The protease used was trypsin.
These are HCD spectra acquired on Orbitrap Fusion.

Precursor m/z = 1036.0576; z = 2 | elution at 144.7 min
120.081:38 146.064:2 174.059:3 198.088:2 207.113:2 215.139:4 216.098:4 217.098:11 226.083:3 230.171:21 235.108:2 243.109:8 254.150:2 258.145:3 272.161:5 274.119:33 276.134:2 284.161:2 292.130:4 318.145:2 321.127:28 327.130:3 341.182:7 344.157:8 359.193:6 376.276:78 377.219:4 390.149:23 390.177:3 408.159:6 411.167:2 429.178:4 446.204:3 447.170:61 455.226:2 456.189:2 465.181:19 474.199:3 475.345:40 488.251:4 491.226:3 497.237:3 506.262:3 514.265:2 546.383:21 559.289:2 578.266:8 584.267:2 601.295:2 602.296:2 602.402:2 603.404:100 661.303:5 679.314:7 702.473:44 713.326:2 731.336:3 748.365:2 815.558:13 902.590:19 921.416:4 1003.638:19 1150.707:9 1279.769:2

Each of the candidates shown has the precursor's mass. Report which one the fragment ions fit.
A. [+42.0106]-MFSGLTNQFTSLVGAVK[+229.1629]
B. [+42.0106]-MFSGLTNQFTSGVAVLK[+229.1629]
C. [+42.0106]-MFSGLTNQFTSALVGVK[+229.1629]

Candidate A. The counts of b and y ions that match are 16 for A, 12 for B and 13 for C.

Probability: 99%
Fragment assignments: 376.276 = y1, 475.345 = y2, 546.383 = y3, 603.404 = y4, 702.473 = y5, 815.558 = y6, 902.590 = y7, 1003.638 = y8, 1150.707 = y9, 174.059 = b1, 321.127 = b2, 408.159 = b3, 465.181 = b4, 578.266 = b5, 679.314 = b6, 921.416 = b8, 390.149 = b3-H2O, 447.170 = b4-H2O, 661.303 = b6-H2O, 146.064 = a1, 198.088 = int. TN-H2O, 207.113 = int. FS-CO, 215.139 = int. LT, 216.098 = int. TN, 217.098 = int. FS-H2O, 235.108 = int. FS, 243.109 = int. NQ, 254.150 = int. GLT-H2O, 258.145 = int. SGL, 272.161 = int. GLT, 274.119 = int. FSG-H2O, 276.134 = int. QF, 292.130 = int. FSG, 344.157 = int. TNQ, 359.193 = int. SGLT, 390.177 = int. NQF, 491.226 = int. TNQF, 120.081 = F immonium, 230.171 = intact tag